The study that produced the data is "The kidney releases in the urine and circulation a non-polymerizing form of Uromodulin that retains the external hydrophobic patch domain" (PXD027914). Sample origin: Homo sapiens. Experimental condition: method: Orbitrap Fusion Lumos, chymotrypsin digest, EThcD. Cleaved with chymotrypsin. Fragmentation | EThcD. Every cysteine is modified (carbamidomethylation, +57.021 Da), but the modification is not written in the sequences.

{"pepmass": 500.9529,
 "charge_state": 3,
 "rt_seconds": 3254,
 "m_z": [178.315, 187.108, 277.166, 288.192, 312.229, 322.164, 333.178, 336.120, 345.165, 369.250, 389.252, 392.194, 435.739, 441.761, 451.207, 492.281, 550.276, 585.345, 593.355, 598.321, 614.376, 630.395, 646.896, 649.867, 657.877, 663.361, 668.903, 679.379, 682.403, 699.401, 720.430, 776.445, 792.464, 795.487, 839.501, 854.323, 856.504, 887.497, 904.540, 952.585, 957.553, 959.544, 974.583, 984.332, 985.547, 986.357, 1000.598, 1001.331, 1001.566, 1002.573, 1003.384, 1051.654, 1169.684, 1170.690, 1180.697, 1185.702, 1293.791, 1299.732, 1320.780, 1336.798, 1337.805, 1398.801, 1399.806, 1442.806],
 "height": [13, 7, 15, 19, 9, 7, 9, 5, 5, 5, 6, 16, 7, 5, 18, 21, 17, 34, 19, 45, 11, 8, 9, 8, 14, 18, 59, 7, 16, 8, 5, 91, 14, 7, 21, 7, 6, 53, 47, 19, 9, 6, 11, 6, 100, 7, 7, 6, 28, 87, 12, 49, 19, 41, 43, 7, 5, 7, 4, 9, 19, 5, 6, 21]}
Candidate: SVEAPPKILVERY
Probability: 99%
Mods: none | Formula: C69H113N17O20 | Intensity explained: 53% | Protein: IST1 homolog (IST1, P53990) | Measured neutral mass: 1499.837 Da
Ions assigned: 679.379 = y_5, 792.464 = y_6, 1185.702 = y_10, 593.355 = y_10^2, 657.877 = y_11^2, 322.164 = z_2, 451.207 = z_3, 550.276 = z_4, 663.361 = z_5, 776.445 = z_6, 904.540 = z_7, 1169.684 = z_10, 585.345 = z_10^2, 649.867 = z_11^2, 699.401 = z_12^2, 187.108 = b_2, 333.178 = c_3, 598.321 = c_6, 839.501 = c_8, 952.585 = c_9, 1051.654 = c_10, 1180.697 = c_11, 1336.798 = c_12, 668.903 = c_12^2, 1170.690 = z_10+1, 1299.732 = z_11+1, 1398.801 = z_12+1, 1399.806 = z_12+1+i